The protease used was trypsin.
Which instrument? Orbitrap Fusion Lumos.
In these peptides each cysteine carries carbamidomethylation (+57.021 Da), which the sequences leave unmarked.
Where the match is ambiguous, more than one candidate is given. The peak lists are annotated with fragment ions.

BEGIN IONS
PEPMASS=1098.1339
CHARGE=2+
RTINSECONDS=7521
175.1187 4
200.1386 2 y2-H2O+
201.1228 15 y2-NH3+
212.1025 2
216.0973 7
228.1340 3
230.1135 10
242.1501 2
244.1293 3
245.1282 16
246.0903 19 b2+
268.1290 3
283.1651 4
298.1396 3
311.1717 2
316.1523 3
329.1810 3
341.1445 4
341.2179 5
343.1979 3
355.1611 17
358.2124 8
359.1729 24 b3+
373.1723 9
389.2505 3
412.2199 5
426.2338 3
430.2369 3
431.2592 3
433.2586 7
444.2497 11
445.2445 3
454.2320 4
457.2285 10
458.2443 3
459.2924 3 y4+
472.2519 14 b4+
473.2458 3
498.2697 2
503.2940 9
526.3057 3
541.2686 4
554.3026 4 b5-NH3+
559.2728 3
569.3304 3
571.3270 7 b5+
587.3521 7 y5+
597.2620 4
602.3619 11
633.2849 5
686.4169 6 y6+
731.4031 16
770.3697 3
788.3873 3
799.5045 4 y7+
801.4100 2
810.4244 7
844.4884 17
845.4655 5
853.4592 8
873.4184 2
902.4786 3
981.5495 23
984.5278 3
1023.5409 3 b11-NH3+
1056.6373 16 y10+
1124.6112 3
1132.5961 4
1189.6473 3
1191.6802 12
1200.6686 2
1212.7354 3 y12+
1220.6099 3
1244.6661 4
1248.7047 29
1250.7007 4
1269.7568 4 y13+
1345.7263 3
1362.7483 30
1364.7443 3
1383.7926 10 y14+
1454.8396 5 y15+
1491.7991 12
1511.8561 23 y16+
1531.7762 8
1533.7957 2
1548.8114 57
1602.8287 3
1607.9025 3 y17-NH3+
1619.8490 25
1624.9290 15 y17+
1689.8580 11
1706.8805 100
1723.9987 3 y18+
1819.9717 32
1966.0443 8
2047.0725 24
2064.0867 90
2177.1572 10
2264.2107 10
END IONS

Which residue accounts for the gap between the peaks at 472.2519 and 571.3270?
The distance between the peaks is 99.0751, which fits the residue mass of valine (V), 99.0684.

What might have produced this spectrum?
MNILVIGANGGVGSLLVQQLAK (prob. 0.99)
Probable co-eluting peptide: DLSGVSQTQISLPFISAGENGPLHLEVNLTR/3 at m/z 1098.25, with y1+ (175.1187), b3+ (316.1523), b4+ (373.1723), y3+ (389.2505), y4+ (503.2940), b6+ (559.2728), y5+ (602.3619), y6+ (731.4031), y7+ (844.4884), y8+ (981.5495), y10+ (1191.6802), y11+ (1248.7047), y12+ (1362.7483), y13+ (1491.7991), y14+ (1548.8114), y15+ (1619.8490), y16+ (1706.8805), y17+ (1819.9717), y19+ (2064.0867), y20+ (2177.1572), y21+ (2264.2107)